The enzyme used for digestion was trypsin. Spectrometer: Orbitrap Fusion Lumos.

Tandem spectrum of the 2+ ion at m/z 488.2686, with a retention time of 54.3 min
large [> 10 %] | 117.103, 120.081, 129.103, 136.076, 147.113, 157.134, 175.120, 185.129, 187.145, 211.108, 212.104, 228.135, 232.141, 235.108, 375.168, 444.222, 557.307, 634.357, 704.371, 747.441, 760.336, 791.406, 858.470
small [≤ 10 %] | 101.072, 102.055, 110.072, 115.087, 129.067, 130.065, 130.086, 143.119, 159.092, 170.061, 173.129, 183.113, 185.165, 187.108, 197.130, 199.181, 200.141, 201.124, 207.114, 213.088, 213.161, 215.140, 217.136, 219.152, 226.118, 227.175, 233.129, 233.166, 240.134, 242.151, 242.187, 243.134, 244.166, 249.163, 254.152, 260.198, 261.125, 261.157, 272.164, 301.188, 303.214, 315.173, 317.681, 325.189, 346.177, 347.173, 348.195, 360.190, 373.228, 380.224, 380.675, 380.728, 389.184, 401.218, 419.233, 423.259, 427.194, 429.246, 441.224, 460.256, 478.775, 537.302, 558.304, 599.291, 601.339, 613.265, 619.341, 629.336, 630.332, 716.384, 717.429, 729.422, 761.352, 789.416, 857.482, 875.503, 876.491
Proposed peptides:
* AISFIPDGR (prob. 0.99)
Modified residues: none | Theoretical neutral mass: 974.5185 Da | Backbone bonds with an ion: 7 of 8 | Observed mass: 974.523 Da | Residues the ladder does not order: A1-I2
Peaks accounted for:
y_7 791.406
a_2 157.134
y_4 444.222
y_2 232.141
immonium F 120.081
b_2 185.129
y_5 557.307
y_1 175.120
y_6 704.371
y_4-NH3 427.194
b_4-H2O 401.218
b_3-H2O 254.152
b_3 272.164
y_3 347.173
internal-ISF 348.195
b_4 419.233
a_3 244.166